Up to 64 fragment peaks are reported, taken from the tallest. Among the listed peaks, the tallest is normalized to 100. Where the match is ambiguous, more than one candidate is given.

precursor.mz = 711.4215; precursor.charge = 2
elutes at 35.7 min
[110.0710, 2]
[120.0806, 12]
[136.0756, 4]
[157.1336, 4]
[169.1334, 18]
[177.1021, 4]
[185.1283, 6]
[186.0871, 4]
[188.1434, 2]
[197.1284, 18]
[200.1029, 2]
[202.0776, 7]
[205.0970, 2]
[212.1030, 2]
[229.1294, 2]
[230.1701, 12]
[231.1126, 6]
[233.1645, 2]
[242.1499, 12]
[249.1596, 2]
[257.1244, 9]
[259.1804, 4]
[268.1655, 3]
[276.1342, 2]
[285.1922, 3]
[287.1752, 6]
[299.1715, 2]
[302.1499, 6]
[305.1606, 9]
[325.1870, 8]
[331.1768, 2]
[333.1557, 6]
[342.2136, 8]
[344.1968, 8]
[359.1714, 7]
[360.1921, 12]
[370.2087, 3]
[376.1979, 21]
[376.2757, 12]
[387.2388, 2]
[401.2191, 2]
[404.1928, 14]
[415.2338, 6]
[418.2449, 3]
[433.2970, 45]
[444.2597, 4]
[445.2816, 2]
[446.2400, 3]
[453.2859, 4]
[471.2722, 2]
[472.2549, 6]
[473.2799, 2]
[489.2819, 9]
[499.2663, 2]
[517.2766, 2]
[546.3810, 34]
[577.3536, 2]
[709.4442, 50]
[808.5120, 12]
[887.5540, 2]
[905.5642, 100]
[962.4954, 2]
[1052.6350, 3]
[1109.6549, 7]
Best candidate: IAGAGFPVYLGK[TMT6plex] (confidence 0.99)
PTMs: a TMT 6/10/11-plex tag on K12
Intensity explained: 76%
Bond coverage: 10 of 11
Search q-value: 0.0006
Precursor neutral mass: 1420.828 Da
Order not fixed by the main ion series: I1-A2
Peaks accounted for:
120.08 F immonium
136.08 Y immonium
157.13 a(2)
169.13 int(PV-CO)
177.10 int(GF-CO)
185.13 b(2)
186.09 int(GAG)
197.13 int(PV)
200.10 int(AGA)
205.10 int(GF)
230.17 cleaved tag
242.15 b(3)
257.12 int(AGAG)
276.13 int(AGF)
302.15 int(GFP)
333.16 int(GAGF)
342.21 a(5)
344.20 int(FPV)
360.19 int(PVY)
370.21 b(5)
376.28 y(1)
401.22 int(GFPV)
433.30 y(2)
453.29 y(6)++
489.28 a(6)
499.27 b(6)-H2O
517.28 b(6)
546.38 y(3)
709.44 y(4)
808.51 y(5)
905.56 y(6)
1052.64 y(7)
1109.65 y(8)

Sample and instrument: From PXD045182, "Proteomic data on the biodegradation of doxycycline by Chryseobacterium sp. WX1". This sample is of Chryseobacterium sp. P567 origin. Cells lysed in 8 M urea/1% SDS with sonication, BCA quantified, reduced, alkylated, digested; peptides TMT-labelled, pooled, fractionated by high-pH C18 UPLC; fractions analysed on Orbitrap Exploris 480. Sample conditions: strain: WX1; material: cells; time: 24 h; medium: doxycycline degradation medium. Enzyme: trypsin. Precursors were fragmented using HCD; instrument: Orbitrap Exploris 480.